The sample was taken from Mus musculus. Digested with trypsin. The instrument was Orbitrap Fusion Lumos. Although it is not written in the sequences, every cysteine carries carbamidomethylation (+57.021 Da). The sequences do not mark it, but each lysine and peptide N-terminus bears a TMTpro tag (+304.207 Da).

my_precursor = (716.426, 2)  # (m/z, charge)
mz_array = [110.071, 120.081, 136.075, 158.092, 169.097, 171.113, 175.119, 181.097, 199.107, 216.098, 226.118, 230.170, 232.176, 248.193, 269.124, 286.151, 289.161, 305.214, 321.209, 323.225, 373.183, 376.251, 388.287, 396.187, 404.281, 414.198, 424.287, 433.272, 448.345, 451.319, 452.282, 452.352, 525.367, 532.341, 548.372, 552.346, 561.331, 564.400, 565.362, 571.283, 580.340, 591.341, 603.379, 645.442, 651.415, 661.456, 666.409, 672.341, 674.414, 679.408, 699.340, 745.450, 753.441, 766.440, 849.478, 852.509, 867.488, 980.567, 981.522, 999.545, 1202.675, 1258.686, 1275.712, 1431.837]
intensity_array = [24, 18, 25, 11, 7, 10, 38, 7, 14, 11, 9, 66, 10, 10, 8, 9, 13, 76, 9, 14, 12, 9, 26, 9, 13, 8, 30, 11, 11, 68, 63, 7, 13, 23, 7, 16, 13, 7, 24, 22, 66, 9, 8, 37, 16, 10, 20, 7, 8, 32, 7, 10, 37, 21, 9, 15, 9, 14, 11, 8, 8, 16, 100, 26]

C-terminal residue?
The residue is lysine (K).

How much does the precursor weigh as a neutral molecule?
Multiplying (m/z − 1.00728) by 2 gives a neutral mass of 1430.837 Da.

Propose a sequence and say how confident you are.
FQVSTNK
Confidence: 99%
Not ruled out: nothing close

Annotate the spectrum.
120.081	imm. F
305.214	whole tag
424.287	a1
451.319	y1
452.282	b1
552.346	a2
565.362	y2
580.340	b2
651.415	a3
666.409	y3
679.408	b3
753.441	y4
766.440	b4
849.478	b5-H2O
852.509	y5
867.488	b5
980.567	y6
981.522	b6
1431.837	prec

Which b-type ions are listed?
b1, b2, b3, b4, b5 and b6.